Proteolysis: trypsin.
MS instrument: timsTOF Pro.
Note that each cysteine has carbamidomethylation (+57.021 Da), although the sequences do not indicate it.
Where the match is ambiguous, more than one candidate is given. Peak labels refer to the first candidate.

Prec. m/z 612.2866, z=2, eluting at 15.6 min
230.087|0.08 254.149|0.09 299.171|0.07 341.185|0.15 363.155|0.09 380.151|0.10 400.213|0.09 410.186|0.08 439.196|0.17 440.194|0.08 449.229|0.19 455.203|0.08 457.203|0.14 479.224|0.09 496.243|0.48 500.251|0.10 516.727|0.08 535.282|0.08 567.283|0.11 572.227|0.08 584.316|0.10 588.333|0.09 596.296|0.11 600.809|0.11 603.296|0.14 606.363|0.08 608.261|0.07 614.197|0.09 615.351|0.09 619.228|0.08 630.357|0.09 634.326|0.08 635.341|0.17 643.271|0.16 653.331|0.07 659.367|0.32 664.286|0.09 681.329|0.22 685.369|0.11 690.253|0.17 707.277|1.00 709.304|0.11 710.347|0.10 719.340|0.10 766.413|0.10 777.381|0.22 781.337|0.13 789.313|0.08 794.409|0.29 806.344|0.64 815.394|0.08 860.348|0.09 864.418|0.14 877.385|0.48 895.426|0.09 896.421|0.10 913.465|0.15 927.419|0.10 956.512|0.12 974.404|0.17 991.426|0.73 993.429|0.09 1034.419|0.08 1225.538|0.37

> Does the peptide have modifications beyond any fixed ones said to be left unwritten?
Yes. Modification list: oxidation on M2.

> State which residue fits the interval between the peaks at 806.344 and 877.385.
The distance between the peaks is 71.041, which fits the residue mass of alanine (A), 71.037.

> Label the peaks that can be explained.
y6+ = 588.333, y10+ = 913.465, b7+ = 707.277, b8+ +V = 806.344, b9+ +A = 877.385, b10+ +N = 991.426, y4-H2O+ = 400.213, b7-NH3+ = 690.253, b8-NH3+ = 789.313, b9-NH3+ = 860.348, b10-NH3+ = 974.404, internal-ANI = 299.171

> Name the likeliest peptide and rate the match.
YM[+15.9949]PNGGAVANIT (0.99)

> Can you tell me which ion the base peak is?
At m/z 707.277: b7+, corresponding to the first 7 residues (YMPNGGA), charge 1+.

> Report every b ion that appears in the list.
b7, b8, b9 and b10.

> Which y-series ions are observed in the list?
y6 and y10.